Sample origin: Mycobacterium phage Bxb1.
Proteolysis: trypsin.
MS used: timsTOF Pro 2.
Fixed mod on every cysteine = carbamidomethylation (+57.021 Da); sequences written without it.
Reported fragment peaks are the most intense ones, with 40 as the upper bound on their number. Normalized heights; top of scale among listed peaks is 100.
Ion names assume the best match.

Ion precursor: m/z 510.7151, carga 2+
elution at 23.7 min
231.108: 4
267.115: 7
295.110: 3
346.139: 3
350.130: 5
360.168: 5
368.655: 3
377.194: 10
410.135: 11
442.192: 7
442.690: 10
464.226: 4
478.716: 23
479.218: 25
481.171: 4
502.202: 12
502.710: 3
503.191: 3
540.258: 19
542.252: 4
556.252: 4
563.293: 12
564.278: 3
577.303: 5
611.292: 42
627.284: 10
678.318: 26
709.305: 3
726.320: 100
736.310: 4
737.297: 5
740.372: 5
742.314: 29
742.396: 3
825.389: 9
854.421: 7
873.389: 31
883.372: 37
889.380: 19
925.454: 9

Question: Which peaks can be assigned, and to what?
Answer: 377.194 [y3], 540.258 [y4], 611.292 [y5], 726.320 [y6], 873.389 [y7], 295.110 [b2], 410.135 [b3], 481.171 [b4], 360.168 [y3-NH3], 346.139 [b3-CH4SO], 267.115 [a2], 478.716 [precursor-CH4SO 2+], 502.202 [precursor-NH3 2+], 350.130 [DAY internal], 479.218 [precursor-CH4SO 2+ iso1]

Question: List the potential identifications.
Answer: M[+15.9949]FDAYMAR (prob. 0.99)

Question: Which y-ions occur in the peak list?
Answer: y3, y4, y5, y6 and y7.